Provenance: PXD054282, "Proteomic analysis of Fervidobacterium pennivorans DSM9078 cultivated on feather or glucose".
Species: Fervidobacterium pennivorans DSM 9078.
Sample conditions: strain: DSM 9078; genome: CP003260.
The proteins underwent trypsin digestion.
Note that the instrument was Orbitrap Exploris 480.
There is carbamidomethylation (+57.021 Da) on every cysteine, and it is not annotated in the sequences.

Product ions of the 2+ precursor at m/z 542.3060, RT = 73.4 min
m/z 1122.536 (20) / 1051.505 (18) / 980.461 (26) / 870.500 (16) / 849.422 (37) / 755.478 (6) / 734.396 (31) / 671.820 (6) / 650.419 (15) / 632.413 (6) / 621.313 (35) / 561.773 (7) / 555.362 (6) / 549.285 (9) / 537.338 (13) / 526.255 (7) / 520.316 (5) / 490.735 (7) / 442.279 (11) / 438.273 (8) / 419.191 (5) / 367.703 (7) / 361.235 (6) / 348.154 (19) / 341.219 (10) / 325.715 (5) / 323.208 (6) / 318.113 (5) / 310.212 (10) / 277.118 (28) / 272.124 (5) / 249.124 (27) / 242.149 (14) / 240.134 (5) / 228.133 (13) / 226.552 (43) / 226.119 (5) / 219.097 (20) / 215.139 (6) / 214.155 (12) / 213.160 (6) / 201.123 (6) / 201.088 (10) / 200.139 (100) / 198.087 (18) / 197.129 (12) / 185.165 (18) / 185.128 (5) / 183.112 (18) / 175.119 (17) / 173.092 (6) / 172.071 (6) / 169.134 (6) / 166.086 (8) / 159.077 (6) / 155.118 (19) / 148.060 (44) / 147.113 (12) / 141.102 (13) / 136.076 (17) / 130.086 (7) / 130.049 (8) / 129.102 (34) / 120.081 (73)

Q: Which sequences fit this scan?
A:
1) QIVPVLAGSAE - almost certain

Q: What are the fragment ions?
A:
| m/z | ion |
|---|---|
| 148.060 | y1 |
| 219.097 | y2 |
| 242.149 | b2 |
| 341.219 | b3 |
| 438.273 | b4 |
| 537.338 | b5 |
| 650.419 | b6 |
| 130.049 | y1-H2O |
| 201.088 | y2-H2O |
| 323.208 | b3-H2O |
| 520.316 | b5-NH3 |
| 632.413 | b6-H2O |
| 214.155 | a2 |